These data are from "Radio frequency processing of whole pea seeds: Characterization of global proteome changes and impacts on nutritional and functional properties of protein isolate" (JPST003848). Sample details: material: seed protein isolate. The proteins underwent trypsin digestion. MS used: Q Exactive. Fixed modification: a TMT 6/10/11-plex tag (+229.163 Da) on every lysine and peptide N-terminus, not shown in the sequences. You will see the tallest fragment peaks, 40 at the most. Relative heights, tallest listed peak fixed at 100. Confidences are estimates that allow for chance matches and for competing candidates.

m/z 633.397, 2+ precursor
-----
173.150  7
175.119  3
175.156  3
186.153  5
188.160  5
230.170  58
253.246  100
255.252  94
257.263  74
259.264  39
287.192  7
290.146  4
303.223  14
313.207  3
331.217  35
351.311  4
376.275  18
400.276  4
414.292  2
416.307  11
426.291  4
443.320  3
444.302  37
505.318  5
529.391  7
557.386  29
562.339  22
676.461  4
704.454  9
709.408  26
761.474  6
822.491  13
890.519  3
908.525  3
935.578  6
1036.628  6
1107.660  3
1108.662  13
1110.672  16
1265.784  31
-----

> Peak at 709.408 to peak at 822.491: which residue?
With a residue mass of 113.084, leucine or isoleucine (L/I) matches the gap of 113.083.

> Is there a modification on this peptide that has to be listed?
No reportable modification.

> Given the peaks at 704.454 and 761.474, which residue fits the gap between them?
The spacing of 57.020 matches glycine (G), whose residue mass is 57.021.

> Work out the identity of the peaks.
376.275 → y1 +K
505.318 → y2 +E
562.339 → y3 +G
709.408 → y4 +F
822.491 → y5 +L
935.578 → y6 +L
331.217 → b1 +T
444.302 → b2 +L
557.386 → b3 +L
704.454 → b4 +F
761.474 → b5 +G
890.519 → b6 +E
426.291 → b2-H2O
303.223 → a1
416.307 → a2
529.391 → a3
676.461 → a4
1265.784 → parent
230.170 → cleaved tag

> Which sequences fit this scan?
TLLFGEK [0.99]